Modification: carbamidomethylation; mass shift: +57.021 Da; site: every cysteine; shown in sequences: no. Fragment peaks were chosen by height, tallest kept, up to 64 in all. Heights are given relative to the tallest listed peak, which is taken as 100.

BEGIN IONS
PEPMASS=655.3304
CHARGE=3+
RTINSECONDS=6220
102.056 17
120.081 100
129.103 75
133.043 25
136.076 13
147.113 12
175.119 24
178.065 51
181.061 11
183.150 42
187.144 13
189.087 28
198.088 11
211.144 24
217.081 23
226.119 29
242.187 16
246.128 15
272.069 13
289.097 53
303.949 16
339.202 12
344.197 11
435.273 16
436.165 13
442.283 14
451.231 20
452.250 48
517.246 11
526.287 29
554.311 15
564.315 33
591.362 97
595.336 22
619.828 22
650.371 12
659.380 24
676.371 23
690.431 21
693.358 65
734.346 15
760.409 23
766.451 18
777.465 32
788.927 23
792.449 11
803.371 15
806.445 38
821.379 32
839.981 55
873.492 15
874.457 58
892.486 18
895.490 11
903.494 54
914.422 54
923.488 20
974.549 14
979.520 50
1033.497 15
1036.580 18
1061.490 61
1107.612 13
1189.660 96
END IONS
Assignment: SESIRPDEFPLEIFER - 99%
PTMs: none; Theoretical neutral mass: 1962.9687 Da; Cleavages seen: 8 of 15; Order not fixed by the main ion series: S1-E2, S3-E8, F14-E15
Assigned peaks: imm E = 102.056, imm F = 120.081, y1 = 175.119, a2 = 189.087, b2 = 217.081, y3^2+ = 226.119, y3 = 451.231, y7^2+ = 452.250, y4 = 564.315, y5 = 693.358, y6 = 806.445, y14^2+ = 874.457, y7 = 903.494, b8 = 914.422, a9 = 1033.497, b9 = 1061.490
Looks chimeric with: DRDVTFSPATIEEELIK, charge 3, m/z 655.01; its peaks: y1 = 147.113, b6 = 734.346, y6 = 760.409, b7 = 821.379, y7 = 873.492, y8 = 974.549

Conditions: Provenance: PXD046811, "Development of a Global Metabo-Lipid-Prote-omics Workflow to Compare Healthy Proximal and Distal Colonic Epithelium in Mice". Source species: Mus musculus. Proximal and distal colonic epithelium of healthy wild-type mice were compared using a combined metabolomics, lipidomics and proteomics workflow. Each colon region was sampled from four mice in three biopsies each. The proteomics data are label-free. Sample conditions: genotype: wild type; health: healthy. Enzyme used for proteolysis: trypsin. The spectra come from Q Exactive HF-X, and fragmentation was by HCD.